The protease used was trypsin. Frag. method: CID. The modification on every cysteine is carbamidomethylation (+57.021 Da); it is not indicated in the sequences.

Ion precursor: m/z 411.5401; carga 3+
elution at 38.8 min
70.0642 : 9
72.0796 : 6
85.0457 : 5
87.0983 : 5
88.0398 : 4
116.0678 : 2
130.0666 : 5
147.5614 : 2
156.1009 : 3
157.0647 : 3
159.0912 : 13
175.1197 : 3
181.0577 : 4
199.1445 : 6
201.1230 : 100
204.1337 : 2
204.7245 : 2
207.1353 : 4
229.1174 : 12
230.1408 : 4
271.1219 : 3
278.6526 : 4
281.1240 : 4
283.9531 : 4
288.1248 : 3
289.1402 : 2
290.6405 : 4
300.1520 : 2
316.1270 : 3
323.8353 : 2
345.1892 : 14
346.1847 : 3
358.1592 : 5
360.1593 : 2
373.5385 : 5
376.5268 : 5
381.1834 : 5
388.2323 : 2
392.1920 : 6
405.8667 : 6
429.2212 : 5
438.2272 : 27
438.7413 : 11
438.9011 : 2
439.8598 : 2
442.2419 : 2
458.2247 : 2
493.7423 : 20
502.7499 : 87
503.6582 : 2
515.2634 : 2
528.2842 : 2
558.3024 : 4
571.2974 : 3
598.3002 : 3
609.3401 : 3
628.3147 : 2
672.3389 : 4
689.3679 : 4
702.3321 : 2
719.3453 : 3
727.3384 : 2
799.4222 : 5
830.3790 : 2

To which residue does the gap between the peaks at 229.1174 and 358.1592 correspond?
The match is glutamate (E): gap 129.0418, residue mass 129.0426.

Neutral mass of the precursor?
Multiplying (m/z − 1.00728) by 3 gives a neutral mass of 1231.598 Da.

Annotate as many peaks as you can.
201.1230 -> a2, 502.7499 -> y8(2+), 438.2272 -> y7(2+), 493.7423 -> y8-H2O(2+), 345.1892 -> y6(2+), 159.0912 -> Imm-W, 229.1174 -> b2, 405.8667 -> prec-NH3(3+), 429.2212 -> y7-H2O(2+), 358.1592 -> b3, 689.3679 -> y6, 672.3389 -> y6-NH3, 88.0398 -> a1, 230.1408 -> y4(2+), 175.1197 -> y1, 571.2974 -> y5-NH3, 316.1270 -> internal EW

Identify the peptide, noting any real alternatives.
* DLEWTEAGRR [98%]

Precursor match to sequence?
The expected m/z is 411.5388, making the error +3.2 ppm.

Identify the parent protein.
Large ribosomal subunit protein eL24 (rpl24A, I3R867), residues 49 to 58.